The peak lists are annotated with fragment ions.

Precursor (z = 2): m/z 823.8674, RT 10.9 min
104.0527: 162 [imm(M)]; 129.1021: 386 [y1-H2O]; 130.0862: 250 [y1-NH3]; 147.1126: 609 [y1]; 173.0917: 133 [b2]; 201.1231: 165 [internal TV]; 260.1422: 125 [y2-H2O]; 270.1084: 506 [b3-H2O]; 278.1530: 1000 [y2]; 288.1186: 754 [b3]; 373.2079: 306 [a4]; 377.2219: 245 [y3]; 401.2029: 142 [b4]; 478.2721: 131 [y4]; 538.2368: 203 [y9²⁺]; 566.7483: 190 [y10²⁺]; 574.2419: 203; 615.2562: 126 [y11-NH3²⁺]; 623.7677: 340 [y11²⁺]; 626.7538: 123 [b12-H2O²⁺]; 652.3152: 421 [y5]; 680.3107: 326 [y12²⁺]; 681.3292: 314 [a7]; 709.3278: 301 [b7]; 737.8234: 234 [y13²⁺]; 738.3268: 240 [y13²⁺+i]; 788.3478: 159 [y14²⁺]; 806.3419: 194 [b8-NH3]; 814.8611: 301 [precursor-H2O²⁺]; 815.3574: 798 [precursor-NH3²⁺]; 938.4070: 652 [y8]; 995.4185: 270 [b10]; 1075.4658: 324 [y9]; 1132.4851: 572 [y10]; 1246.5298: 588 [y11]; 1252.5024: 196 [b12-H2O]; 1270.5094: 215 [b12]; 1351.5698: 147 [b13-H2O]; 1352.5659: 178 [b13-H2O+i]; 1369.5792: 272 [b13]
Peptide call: ATDINGHNGDC(+71.04)TVMK
How sure: very likely, 90%
Formula: C65H107N21O25S2; Theoretical neutral mass: 1645.7188 Da; Mass error: +0.9 ppm; Explained intensity: 98%; Cleavages seen: 12 of 14; Protein's organism: Akkermansia muciniphila; Neutral mass: 1645.720 Da; Residues the ladder does not order: N8-D10

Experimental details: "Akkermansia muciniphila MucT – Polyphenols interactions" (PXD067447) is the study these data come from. The sample was sourced from Akkermansia muciniphila ATCC BAA-835. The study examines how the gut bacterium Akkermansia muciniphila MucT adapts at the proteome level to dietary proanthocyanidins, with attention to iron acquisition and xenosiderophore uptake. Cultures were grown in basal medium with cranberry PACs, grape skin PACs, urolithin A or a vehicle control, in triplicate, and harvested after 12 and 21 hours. Proteolysis was carried out with trypsin. Instrument and fragmentation method: Orbitrap Exploris 480, HCD.